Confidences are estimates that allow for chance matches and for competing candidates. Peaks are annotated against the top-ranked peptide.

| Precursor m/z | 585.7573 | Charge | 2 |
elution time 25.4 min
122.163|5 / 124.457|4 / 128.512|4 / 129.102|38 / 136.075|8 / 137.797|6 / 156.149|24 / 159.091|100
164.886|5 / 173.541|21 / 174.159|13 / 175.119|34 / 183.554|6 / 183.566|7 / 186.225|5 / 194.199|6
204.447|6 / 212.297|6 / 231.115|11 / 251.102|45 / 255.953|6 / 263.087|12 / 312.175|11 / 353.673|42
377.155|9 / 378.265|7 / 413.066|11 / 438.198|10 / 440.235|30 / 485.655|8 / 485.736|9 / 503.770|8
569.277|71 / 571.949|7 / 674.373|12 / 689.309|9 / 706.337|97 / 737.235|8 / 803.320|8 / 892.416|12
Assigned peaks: 175.12 = y1 +R; 312.18 = y2 +H; 440.24 = y3 +Q; 569.28 = y4 +E; 706.34 = y5 +H; 353.67 = y5++; 892.42 = y6 +W; 689.31 = y5-NH3; 438.20 = y6-NH3++; 251.10 = a2; 136.08 = imm. Y; 159.09 = imm. W
Leading candidate: DYWHEQHR - high
Modified residues: none
Elemental formula: C52H67N17O15
Precursor neutral mass: 1169.500 Da

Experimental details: The digestion used trypsin. Run on Orbitrap Fusion.